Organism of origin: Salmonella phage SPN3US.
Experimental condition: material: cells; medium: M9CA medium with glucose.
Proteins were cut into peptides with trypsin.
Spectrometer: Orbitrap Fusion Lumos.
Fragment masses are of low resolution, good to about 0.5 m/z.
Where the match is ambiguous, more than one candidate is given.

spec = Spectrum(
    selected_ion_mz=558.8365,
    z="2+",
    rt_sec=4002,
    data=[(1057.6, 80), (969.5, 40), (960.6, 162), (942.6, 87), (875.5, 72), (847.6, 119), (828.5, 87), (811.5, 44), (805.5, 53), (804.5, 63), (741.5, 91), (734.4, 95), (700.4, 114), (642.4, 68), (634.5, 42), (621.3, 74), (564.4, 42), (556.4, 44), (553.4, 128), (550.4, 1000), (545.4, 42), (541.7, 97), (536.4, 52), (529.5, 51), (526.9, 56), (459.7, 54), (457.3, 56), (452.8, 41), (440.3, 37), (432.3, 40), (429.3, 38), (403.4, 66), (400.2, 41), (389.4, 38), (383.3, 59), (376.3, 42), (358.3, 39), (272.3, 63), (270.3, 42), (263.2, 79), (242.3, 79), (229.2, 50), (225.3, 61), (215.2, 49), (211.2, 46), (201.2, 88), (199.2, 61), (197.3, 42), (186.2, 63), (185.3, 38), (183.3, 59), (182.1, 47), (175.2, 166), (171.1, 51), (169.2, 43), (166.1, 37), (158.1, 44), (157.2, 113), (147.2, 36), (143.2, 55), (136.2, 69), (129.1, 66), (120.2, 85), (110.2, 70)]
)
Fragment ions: 175.2 (y1) | 960.6 (y8) | 553.4 (b5) | 847.6 (y7) | 700.4 (b6) | 157.2 (y1-H2O) | 734.4 (y6) | 828.5 (b7) | 942.6 (b8) | 120.2 (imm F) | 242.3 (a2) | 129.1 (a1) | 383.3 (b3) | 536.4 (b5-NH3) | 811.5 (b7-NH3) | 564.4 (y4) | 270.3 (b2) | 400.2 (y3-NH3) | 440.3 (b4)
Possible sequences: {"RLLGLFQNR": "99%"}
Formula: C50H85N17O12
Error: +1.9 ppm
Stretches of unproven order: none